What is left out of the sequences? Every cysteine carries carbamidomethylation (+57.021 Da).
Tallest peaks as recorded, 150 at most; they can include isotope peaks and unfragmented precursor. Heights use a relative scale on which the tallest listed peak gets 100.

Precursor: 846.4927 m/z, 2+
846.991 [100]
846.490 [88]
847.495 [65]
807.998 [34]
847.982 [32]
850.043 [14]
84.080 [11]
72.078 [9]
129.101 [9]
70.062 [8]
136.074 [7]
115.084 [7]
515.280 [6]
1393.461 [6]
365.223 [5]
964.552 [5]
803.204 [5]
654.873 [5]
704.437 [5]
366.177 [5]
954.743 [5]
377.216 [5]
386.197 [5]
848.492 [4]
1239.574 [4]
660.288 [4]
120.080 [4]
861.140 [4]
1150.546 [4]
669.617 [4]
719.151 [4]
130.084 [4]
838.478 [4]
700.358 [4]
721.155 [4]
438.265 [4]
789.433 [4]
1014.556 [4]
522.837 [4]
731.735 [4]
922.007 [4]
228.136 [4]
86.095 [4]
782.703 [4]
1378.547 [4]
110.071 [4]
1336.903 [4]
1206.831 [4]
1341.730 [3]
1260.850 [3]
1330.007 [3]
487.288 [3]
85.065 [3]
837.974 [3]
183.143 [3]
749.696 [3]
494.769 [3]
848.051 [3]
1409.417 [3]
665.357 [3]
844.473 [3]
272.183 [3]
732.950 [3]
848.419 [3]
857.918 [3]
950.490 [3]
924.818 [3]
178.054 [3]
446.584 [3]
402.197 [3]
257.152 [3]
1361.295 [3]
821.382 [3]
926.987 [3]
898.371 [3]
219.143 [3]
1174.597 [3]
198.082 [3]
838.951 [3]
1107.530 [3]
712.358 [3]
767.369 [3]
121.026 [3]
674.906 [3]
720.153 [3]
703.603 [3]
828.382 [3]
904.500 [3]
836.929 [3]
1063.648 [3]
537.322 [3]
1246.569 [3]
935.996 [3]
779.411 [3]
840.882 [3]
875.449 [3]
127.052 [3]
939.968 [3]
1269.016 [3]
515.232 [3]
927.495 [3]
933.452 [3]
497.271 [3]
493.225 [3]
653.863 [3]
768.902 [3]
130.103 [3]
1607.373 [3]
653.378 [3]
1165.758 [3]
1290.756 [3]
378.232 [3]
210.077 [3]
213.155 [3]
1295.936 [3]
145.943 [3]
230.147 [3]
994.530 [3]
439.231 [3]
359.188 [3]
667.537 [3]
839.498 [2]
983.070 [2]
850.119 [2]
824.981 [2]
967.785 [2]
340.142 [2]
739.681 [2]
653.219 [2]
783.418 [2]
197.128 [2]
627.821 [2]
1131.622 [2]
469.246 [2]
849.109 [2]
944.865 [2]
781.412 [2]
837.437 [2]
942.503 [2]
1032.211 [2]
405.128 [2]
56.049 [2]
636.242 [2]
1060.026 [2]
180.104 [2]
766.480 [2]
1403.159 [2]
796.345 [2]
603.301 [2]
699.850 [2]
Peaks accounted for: 377.22 -> y3, 704.44 -> y6, 1063.65 -> y9, 1290.76 -> y11, 402.20 -> b4, 515.28 -> b5, 875.45 -> b8, 494.77 -> b9^2+, 497.27 -> b5-18, 487.29 -> a5, 837.97 -> prec-17^2+, 846.49 -> prec^2+, 72.08 -> immonium V, 84.08 -> immonium K-17, 86.10 -> immonium L/I, 120.08 -> immonium F, 838.48 -> prec-17^2+ M+1, 846.99 -> prec^2+ M+1, 847.50 -> prec^2+ M+2
ID: KGTDLNVFITILTTR
Estimated probability: 90%
Molecular formula: C76H130N20O23 | Calculated mass: 1690.9618 Da | Error: +5.4 ppm | Bond coverage: 6 of 14 | Precursor neutral mass: 1690.971 Da | Order not fixed by the main ion series: K1-D4, V7-F8, T10-L12, T13-R15

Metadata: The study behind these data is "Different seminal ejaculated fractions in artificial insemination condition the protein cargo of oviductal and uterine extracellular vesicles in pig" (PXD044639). Organism of origin: Sus scrofa domesticus. Conditions of this sample: strain: Large White x Landrace crossbred sows; time: day 6 after onset of estrus or insemination; method: Agilent 6550 Q-TOF, reversed-phase C18, positive ESI, auto MS/MS. Proteolysis was carried out with trypsin. Spectra were acquired by CID fragmentation.